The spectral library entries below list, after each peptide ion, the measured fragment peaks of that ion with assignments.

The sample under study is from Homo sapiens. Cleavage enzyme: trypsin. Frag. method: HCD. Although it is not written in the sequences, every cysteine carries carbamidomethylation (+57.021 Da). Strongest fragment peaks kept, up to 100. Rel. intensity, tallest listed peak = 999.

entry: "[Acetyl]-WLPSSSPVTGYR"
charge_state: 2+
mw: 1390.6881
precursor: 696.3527
mz_values: [101.071, 102.055, 110.072, 115.087, 116.070, 120.081, 123.081, 129.066, 129.102, 130.065, 130.086, 133.043, 136.076, 141.102, 143.118, 147.113, 155.082, 156.081, 157.097, 158.092, 159.092, 167.082, 169.134, 172.076, 173.128, 174.092, 175.120, 178.053, 183.091, 183.115, 183.149, 184.075, 185.092, 187.087, 187.144, 195.114, 197.129, 199.107, 199.181, 201.085, 201.103, 201.123, 204.113, 210.026, 211.144, 213.087, 215.140, 227.176, 229.098, 240.135, 243.135, 244.165, 254.113, 258.145, 272.124, 274.118, 275.169, 283.144, 288.204, 296.176, 298.177, 314.186, 323.134, 324.171, 341.145, 342.183, 359.157, 395.202, 479.226, 496.252, 525.765, 555.280, 563.289, 575.284, 595.322, 644.813, 660.844, 662.820, 665.324, 666.344, 675.345, 678.376, 678.851, 680.831, 692.263, 692.372, 738.401, 779.403, 866.436, 953.468, 963.448, 1006.497, 1020.518, 1032.507, 1033.498, 1050.523, 1053.520, 1163.580, 1218.614, 1219.606]
intensity_values: [61, 21, 108, 25, 21, 207, 17, 22, 190, 58, 74, 18, 211, 25, 56, 84, 22, 274, 126, 21, 69, 45, 17, 25, 21, 136, 171, 65, 209, 19, 18, 65, 106, 16, 70, 16, 26, 21, 48, 23, 489, 59, 47, 48, 23, 16, 45, 47, 43, 17, 21, 55, 88, 16, 18, 18, 18, 17, 17, 375, 16, 297, 19, 25, 26, 46, 25, 43, 24, 65, 47, 18, 23, 19, 26, 56, 175, 92, 17, 17, 18, 48, 63, 18, 21, 317, 17, 111, 250, 294, 20, 22, 18, 63, 71, 999, 16, 43, 28, 52]
ann: [null, null, null, null, null, null, null, null, null, null, null, null, "Imm-Y", null, null, null, null, null, "PS-CO internal", "y_1-NH3", "Imm-W", "PS-H2O internal", "PV-CO internal", null, "VT-CO internal", null, "y_1", null, null, "VT-H2O internal", "LP-CO internal", null, "PS internal", null, null, null, "PV internal", null, null, null, "a_1", "VT internal", null, null, "LP internal", null, null, null, "b_1", "VTG-H2O internal", null, null, "PSS-H2O internal", "VTG internal", "PSS internal", null, null, null, null, null, "LPS internal", "a_2", null, "b_2-H2O", null, "b_2", "PSSS internal", "y_3", "y_4-NH3", "y_4", "y_10++", "PSSSPV internal", null, null, "y_5", null, null, null, null, null, "y_6-NH3", null, null, null, null, "y_6", null, "y_7", "y_8", "y_9", null, null, null, "y_10-H2O", "y_10-NH3", "y_10", null, null, null, null]
Estimated probability: 99%

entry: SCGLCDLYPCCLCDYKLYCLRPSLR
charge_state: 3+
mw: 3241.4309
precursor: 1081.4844
mz_values: [105.066, 110.071, 129.102, 133.043, 138.055, 157.060, 168.065, 175.118, 204.086, 213.032, 214.081, 220.075, 248.069, 276.064, 305.090, 331.141, 365.191, 366.142, 383.138, 389.146, 390.181, 400.163, 418.172, 435.203, 446.168, 472.287, 479.235, 531.262, 532.784, 559.255, 578.207, 584.213, 589.326, 592.319, 606.200, 675.220, 693.230, 734.905, 758.692, 761.299, 778.322, 788.302, 806.268, 811.278, 856.286, 872.439, 928.978, 941.387, 951.361, 967.476, 969.354, 1008.989, 1075.818, 1089.005, 1089.512, 1092.027, 1128.530, 1129.021, 1137.014, 1137.531, 1173.556, 1210.060, 1210.567, 1219.068, 1275.614, 1312.639, 1333.126, 1404.616, 1413.127, 1468.796, 1469.776, 1470.168, 1470.743, 1498.190, 1499.166, 1569.778]
intensity_values: [104, 22, 20, 32, 45, 26, 22, 42, 36, 30, 126, 24, 90, 49, 251, 41, 30, 15, 15, 60, 72, 28, 81, 19, 34, 36, 21, 17, 32, 28, 20, 20, 27, 22, 20, 52, 56, 105, 24, 15, 40, 47, 60, 14, 17, 28, 19, 20, 30, 18, 34, 19, 16, 24, 36, 51, 20, 84, 20, 999, 17, 15, 30, 265, 120, 26, 103, 21, 156, 60, 39, 22, 22, 51, 62, 15]
ann: [null, null, null, "Imm-C(cam)", null, null, null, "y_1", null, null, null, "a_2", "b_2", "CD internal", "b_3", "CGL internal", null, null, null, "LCD internal", "a_4", "b_4-H2O", "b_4", null, "GLCD internal", "y_4", null, null, "y_8++", null, "b_5", null, "y_9++", null, null, "b_6-H2O", "b_6", "y_11++", null, null, null, "b_7-H2O", null, null, null, "y_13++", "y_14++", null, "b_8-H2O", null, null, "y_15++", "p-NH3+++", "y_16++", "y_16++ M+1", null, "y_17-H2O++", "y_17-NH3++", null, "y_17++", null, "y_18-H2O++", "y_18-NH3++", "y_18++", "y_19++", null, "y_20++", "y_21-NH3++", "y_21++", "y_11", null, null, null, "y_23++", null, null]
Estimated probability: 99%

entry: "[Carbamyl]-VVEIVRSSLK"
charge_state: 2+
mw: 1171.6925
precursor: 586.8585
mz_values: [101.072, 102.056, 114.038, 115.088, 120.082, 129.067, 129.103, 130.087, 136.076, 143.082, 143.119, 147.114, 158.118, 159.114, 169.134, 171.150, 173.094, 173.130, 183.150, 185.166, 187.109, 197.130, 199.145, 199.182, 201.125, 212.106, 214.156, 215.086, 215.140, 225.071, 225.125, 228.136, 229.119, 242.098, 242.151, 242.189, 243.081, 243.135, 244.168, 258.147, 260.198, 328.189, 340.192, 342.208, 343.202, 347.230, 353.130, 354.170, 369.180, 371.195, 401.761, 434.267, 457.279, 466.285, 468.246, 484.278, 485.829, 515.819, 549.317, 561.338, 565.354, 577.850, 578.345, 578.846, 590.366, 614.355, 616.363, 643.381, 643.874, 662.402, 671.425, 672.404, 689.434, 693.901, 740.421, 749.414, 749.920, 757.935, 758.438, 785.475, 791.448, 802.520, 804.491, 808.455, 809.458, 816.484, 856.483, 885.526, 896.497, 904.538, 905.531, 913.529, 931.561, 981.562, 984.607, 998.598, 1009.567, 1017.610, 1026.602, 1030.628]
intensity_values: [77, 99, 129, 720, 148, 47, 476, 402, 47, 999, 45, 709, 64, 173, 54, 197, 43, 46, 72, 79, 88, 122, 171, 53, 137, 25, 56, 64, 69, 80, 54, 24, 235, 40, 464, 49, 63, 56, 44, 42, 185, 77, 47, 84, 26, 45, 45, 25, 25, 310, 105, 92, 53, 200, 23, 44, 47, 564, 26, 46, 383, 41, 502, 553, 138, 95, 76, 54, 23, 51, 25, 62, 384, 115, 47, 23, 48, 26, 51, 81, 126, 415, 53, 27, 88, 65, 49, 47, 26, 92, 42, 180, 733, 39, 25, 69, 61, 23, 132, 328]
ann: [null, "Imm-E", null, "a_1", null, null, "y_1-H2O", "y_1-NH3", null, "b_1", null, "y_1", null, null, null, null, null, "SL-CO internal", null, null, null, null, null, null, "SL internal", null, "a_2", null, "EI-CO internal", null, "EI-H2O internal", null, "VE internal", null, "b_2", "y_2-H2O", null, "EI internal", null, null, "y_2", null, null, null, "a_3", "y_3", null, null, null, "b_3", "y_7++", "y_4", "y_8-H2O++", "y_8++", null, "b_4", null, "y_9++", null, null, null, "p-H2O++", "p-NH3++", "p-NH3++ M+1", "y_5", null, null, null, null, null, "y_6-H2O", "y_6-NH3", "y_6", null, null, null, null, null, null, null, null, "y_7", null, null, "b_7-NH3", null, null, null, "b_8-NH3", null, null, null, "y_8", null, null, null, "b_9-NH3", null, "b_9", "y_9"]
Estimated probability: 99%